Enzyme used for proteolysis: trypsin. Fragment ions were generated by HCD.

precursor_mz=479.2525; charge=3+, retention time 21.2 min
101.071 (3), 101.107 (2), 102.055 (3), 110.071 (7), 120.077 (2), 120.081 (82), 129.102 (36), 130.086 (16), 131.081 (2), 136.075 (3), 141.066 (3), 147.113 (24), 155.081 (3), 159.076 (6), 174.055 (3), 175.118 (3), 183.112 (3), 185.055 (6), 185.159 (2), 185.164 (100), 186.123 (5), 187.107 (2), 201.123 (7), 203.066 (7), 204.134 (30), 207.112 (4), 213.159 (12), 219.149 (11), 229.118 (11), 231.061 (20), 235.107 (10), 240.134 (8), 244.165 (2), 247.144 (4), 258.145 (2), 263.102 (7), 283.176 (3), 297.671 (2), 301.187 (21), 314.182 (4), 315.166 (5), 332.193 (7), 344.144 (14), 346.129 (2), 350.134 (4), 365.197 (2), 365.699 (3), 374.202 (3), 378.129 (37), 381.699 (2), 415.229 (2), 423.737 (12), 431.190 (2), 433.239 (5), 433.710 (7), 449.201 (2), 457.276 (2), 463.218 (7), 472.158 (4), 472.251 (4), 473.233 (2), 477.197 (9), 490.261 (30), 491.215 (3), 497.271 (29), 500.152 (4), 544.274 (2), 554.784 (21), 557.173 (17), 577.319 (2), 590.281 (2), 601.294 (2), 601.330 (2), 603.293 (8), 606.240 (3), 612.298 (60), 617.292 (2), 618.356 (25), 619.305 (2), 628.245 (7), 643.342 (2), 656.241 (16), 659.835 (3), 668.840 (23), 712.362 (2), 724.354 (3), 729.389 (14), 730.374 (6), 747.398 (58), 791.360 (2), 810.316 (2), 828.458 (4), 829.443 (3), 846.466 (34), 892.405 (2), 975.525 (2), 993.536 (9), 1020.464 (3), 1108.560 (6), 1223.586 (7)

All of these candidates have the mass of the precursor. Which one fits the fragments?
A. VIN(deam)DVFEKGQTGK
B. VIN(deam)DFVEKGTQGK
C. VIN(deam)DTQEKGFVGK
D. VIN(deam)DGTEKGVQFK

The peptide is VIN(deam)DFVEKGTQGK (B). b and y ions with a match: 15 for A, 19 for B, 10 for C and 10 for D.

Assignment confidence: 0.99
Peak labels: 147.113 y1, 204.134 y2, 332.193 y3, 433.239 y4, 490.261 y5, 618.356 y6, 747.398 y7, 374.202 y7++, 846.466 y8, 423.737 y8++, 993.536 y9, 497.271 y9++, 1108.560 y10, 554.784 y10++, 1223.586 y11, 612.298 y11++, 668.840 y12++, 213.159 b2, 590.281 b5, 129.102 y1-H2O, 130.086 y1-NH3, 186.123 y2-H2O, 187.107 y2-NH3, 314.182 y3-H2O, 315.166 y3-NH3, 415.229 y4-H2O, 472.251 y5-H2O, 473.233 y5-NH3, 601.330 y6-NH3, 729.389 y7-H2O, 730.374 y7-NH3, 365.197 y7-H2O++, 828.458 y8-H2O, 829.443 y8-NH3, 975.525 y9-H2O, 603.293 y11-H2O++, 659.835 y12-H2O++, 544.274 b10-NH3++, 185.164 a2, 131.081 int(GT-CO), 141.066 int(GT-H2O), 159.076 int(GT), 201.123 int(IN(deam)-CO), 203.066 int(N(deam)D-CO), 219.149 int(FV-CO), 229.118 int(IN(deam)), 231.061 int(N(deam)D), 235.107 int(DF-CO), 240.134 int(EK-H2O), 247.144 int(FV), 258.145 int(EK), 263.102 int(DF), 344.144 int(IN(deam)D), 378.129 int(N(deam)DF), 477.197 int(N(deam)DFV), 491.215 int(IN(deam)DF), 101.071 Q immonium, 101.107 K immonium, 102.055 E immonium, 120.081 F immonium